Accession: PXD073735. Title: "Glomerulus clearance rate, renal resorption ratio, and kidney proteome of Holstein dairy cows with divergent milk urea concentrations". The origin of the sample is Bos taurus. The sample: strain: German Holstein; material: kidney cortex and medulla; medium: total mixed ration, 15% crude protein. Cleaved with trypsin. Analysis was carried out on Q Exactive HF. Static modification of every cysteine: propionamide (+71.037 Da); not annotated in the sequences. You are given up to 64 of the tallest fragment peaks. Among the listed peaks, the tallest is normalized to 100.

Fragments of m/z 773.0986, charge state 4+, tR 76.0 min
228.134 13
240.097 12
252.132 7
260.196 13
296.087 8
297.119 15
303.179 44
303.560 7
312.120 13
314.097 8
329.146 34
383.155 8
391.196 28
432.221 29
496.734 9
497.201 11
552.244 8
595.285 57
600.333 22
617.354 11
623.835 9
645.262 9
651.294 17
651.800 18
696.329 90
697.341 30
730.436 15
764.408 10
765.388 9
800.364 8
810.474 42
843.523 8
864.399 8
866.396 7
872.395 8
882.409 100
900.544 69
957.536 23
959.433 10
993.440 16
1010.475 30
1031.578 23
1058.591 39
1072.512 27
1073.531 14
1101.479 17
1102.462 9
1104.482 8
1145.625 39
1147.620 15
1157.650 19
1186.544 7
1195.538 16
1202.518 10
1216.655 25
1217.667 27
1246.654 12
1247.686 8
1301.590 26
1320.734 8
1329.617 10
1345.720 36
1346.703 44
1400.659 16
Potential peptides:
* VTWDDRWINDVEDSYGQQWTYEQR 0.99
PTMs: none
Chemical formula: C137H189N37O46
Calculated mass: 3088.3587 Da
Mass error: +2.1 ppm
Intensity explained: 42%
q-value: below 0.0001
Organism: Bos taurus
Residues the ladder does not order: V1-W7, E12-S14, G16-Q17, Q23-R24
Assignments: 882.409 is y6, 696.329 is y5, 595.285 is y4, 303.179 is y2, 329.146 is internal NDV, 1010.475 is y7, 432.221 is y3, 1072.512 is b8, 1301.590 is b10, 651.800 is b10++ isotope, 651.294 is b10++, 1400.659 is b11, 1195.538 is y9, 993.440 is y7-NH3, 959.433 is b7, 496.734 is y7-H2O++, 864.399 is y6-H2O, 1104.482 is b18++, 1186.544 is b9, 866.396 is b14++